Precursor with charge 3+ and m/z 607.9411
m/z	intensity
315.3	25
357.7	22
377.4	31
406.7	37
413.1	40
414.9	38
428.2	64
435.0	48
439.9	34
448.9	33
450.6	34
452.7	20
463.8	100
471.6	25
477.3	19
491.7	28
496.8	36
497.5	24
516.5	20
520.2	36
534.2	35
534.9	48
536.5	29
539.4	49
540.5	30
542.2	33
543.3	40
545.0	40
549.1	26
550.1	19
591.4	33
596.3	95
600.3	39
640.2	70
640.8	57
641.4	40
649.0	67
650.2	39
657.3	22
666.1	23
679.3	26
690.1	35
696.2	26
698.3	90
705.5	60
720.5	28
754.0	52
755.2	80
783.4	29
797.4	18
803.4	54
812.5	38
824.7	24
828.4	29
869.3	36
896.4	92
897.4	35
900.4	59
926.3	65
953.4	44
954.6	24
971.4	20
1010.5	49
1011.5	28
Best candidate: VTDTHGTALGGGGGDLS[+79.9663]AR (firm, 99%)
Chemical formula: C70H117N24O31P; Precursor error: -2.2 ppm; Matched intensity: 55%; Bonds covered: 11 of 18; Order taken from the database: V1-D3, T4-A8, S17-A18
Matched peaks:
mz,ion
357.7,y8-H3PO4^2
413.1,y3
428.2,y4-H3PO4
435.0,y9^2
448.9,b9^2
463.8,y10^2
477.3,b10^2
520.2,y11^2
534.2,b12^2
543.3,y5-H3PO4
591.4,b14^2
600.3,y6-H3PO4
641.4,y5
649.0,b15^2
657.3,y7-H3PO4
696.2,b16-H2O^2
698.3,y6
705.5,b16^2
754.0,y16^2
755.2,y7
783.4,b8
812.5,y8
824.7,b18^2
828.4,y10-H3PO4
869.3,y9
896.4,b9
897.4,b9 M+1
926.3,y10
953.4,b10
1010.5,b11
1011.5,b11 M+1

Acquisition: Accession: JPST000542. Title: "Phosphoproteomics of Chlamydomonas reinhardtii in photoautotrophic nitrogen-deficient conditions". Sample conditions: organism: Chlamydomonas reinhardtii; material: cells; medium: photoautotrophic, nitrogen-deficient, air with 5% CO2. Cleavage enzyme: trypsin. Instrument = LTQ Orbitrap. Fragment masses are of low resolution, good to about 0.5 m/z.